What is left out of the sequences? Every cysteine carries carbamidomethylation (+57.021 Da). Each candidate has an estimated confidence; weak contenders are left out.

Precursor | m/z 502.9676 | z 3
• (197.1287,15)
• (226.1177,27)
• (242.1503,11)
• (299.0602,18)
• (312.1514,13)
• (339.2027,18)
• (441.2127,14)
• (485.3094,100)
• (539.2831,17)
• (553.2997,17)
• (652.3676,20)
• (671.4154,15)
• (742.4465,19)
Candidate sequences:
#1 VPVDQLLASVPQLK | 90%
PTMs: none; Molecular formula: C69H119N17O20; Theoretical neutral mass: 1505.8817 Da; Precursor error: -0.5 ppm; Bond coverage: 6 of 13; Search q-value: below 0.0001; Precursor neutral mass: 1505.881 Da; Residues the ladder does not order: V1-P2, V3-Q5, S9-V10, P11-K14
Ion assignments: 197.1287 (b2+); 226.1177 (int PQ); 242.1503 (int QL); 339.2027 (int PQL); 485.3094 (y4+); 539.2831 (b5+); 553.2997 (int PVDQL); 652.3676 (b6+); 671.4154 (y6+); 742.4465 (y7+)

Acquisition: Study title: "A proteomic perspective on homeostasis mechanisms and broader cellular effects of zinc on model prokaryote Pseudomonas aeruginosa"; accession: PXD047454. The origin of the sample is Pseudomonas aeruginosa PAO1. Experimental condition: material: cells; medium: M9 minimal medium; time: 16 h (mid-log phase). Proteins were digested with trypsin. The instrument in this experiment was Q Exactive.